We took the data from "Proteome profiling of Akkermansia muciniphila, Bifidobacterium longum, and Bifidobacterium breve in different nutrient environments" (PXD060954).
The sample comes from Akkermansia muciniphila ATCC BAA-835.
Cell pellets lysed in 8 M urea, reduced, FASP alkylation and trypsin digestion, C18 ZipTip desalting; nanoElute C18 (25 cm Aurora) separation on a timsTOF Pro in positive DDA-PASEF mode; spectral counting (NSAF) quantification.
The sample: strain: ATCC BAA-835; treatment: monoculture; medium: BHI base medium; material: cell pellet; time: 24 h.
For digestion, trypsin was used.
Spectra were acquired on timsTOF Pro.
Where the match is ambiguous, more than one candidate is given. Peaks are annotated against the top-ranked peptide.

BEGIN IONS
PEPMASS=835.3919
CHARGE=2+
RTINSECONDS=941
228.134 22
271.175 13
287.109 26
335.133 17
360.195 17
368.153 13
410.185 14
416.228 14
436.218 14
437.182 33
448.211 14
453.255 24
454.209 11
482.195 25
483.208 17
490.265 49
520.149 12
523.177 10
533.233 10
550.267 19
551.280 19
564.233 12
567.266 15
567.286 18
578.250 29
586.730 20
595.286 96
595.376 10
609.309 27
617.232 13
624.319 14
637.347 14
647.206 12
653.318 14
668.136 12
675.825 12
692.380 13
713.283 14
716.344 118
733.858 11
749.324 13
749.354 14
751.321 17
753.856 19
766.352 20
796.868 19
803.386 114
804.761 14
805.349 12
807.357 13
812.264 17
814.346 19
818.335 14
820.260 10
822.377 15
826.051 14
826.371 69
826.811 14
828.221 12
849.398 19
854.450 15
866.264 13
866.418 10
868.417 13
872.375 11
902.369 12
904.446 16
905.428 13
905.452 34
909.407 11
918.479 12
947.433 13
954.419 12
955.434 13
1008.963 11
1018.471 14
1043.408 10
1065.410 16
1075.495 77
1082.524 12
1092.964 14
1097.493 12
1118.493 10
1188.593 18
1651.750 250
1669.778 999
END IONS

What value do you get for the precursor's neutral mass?
1668.769 Da, found by subtracting 1.00728 from the m/z and multiplying the difference by 2.

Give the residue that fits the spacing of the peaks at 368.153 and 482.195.
Gap 114.042: asparagine (N), residue mass 114.043.

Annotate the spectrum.
y2-NH3 at 271.175, int(GYN) at 335.133, b3 at 368.153, a4 at 454.209, b4 at 482.195, y4 at 490.265, a5 at 567.286, b5-NH3 at 578.250, b5 at 595.286, y6 at 716.344, b7-NH3 at 749.324, b7 at 766.352, y7 at 803.386, parent-H2O^2 at 826.371, b8-H2O at 849.398, y8 at 904.446, b9 at 954.419, y9 at 1018.471, y10 at 1075.495, y11 at 1188.593, parent at 1669.778

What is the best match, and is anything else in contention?
FGYNLGNTSPEN[+0.9840]SIR
Match confidence: 95%